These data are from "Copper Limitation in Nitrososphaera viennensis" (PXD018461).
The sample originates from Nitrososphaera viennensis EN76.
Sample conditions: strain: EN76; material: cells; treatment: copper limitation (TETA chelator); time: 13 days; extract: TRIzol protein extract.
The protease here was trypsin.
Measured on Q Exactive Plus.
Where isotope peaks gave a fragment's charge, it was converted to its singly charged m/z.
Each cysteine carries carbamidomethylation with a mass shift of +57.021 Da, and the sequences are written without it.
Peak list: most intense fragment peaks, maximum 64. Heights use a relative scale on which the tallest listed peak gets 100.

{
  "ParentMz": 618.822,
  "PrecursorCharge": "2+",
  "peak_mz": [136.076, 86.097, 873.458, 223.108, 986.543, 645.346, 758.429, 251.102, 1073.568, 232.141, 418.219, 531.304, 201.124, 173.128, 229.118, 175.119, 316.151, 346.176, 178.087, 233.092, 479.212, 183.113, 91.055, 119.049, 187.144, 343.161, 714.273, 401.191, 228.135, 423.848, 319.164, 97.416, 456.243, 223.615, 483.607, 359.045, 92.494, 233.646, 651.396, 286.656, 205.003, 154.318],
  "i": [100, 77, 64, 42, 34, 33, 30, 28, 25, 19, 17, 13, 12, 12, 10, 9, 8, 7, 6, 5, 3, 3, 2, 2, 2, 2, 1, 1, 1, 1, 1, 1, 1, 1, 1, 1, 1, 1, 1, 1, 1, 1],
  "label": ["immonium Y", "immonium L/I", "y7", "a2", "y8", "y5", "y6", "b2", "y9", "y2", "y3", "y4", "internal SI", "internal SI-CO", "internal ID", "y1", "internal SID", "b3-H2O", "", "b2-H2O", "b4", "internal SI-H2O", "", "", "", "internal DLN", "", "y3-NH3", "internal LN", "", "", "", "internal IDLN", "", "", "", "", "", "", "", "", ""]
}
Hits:
- YSIDLNLWGR, very high, 99%
Modifications: none; Molecular formula: C57H85N15O16; Calculated monoisotopic mass: 1235.6299 Da; Explained intensity: 95%; Bonds covered: 9 of 9; Organism: Nitrososphaera viennensis; Stretches of unproven order: none